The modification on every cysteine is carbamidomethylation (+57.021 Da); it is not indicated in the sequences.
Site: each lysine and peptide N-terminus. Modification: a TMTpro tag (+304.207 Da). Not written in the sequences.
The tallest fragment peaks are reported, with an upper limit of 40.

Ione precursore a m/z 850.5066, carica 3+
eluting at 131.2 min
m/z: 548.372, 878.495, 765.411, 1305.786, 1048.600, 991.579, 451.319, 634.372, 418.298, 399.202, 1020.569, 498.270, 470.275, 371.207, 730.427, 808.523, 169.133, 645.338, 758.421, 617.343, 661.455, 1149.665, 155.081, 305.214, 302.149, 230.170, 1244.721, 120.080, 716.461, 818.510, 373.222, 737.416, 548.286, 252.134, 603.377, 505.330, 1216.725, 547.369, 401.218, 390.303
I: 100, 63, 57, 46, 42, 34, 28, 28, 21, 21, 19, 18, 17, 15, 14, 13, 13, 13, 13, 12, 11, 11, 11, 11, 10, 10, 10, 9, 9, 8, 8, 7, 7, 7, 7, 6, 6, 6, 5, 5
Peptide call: ISEMLLGPVPPGFVFLPK, high, 99%
PTMs: only the fixed ones; Calculated mass: 2548.4988 Da; Share of listed intensity explained: 79%; Cleavages seen: 12 of 17; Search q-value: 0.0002; From protein: tRNA-dihydrouridine(47) synthase [NAD(P)(+)]-like (Dus3l, Q91XI1); Position in protein: 613-630; Organism: Mus musculus; Neutral mass: 2548.498 Da; Stretches of unproven order: P8-V9, P10-V14
Ions assigned: 451.319 is y(1) | 548.372 is y(2) | 661.455 is y(3) | 808.523 is y(4) | 1305.786 is y(9) | 418.298 is b(1) | 505.330 is b(2) | 634.372 is b(3) | 765.411 is b(4) | 878.495 is b(5) | 991.579 is b(6) | 1048.600 is b(7) | 1244.721 is b(9) | 390.303 is a(1) | 737.416 is a(4) | 1216.725 is a(9) | 155.081 is int GP | 252.134 is int PPG | 302.149 is int PGF | 399.202 is int PPGF | 401.218 is int PGFV | 498.270 is int PPGFV | 548.286 is int PGFVF | 645.338 is int PPGFVF | 120.080 is immonium F | 305.214 is whole tag

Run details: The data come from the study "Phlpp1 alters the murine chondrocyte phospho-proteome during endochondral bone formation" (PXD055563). The biological source of the sample is Mus musculus. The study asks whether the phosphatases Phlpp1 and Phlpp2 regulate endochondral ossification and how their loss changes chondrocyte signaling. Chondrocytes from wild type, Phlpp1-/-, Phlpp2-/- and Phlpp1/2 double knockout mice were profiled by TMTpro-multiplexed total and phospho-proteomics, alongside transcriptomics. The peptides come from proteins digested with trypsin. Note that the instrument was Orbitrap Fusion Lumos.